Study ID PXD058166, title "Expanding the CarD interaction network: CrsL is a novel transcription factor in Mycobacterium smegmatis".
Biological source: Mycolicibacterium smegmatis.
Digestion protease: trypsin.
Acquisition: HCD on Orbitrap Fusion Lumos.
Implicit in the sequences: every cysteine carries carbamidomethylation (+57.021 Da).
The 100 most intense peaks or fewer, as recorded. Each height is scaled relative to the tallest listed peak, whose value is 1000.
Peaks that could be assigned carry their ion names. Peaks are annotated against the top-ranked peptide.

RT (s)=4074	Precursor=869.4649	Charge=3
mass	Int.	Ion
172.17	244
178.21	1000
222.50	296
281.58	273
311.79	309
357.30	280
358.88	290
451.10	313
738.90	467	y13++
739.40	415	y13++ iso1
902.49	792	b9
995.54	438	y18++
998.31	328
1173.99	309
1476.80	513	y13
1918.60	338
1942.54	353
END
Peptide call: AINNGFSVVEVPITFTERELGVSK [0.60]; else other [0.40]
Observed mass: 2605.373 Da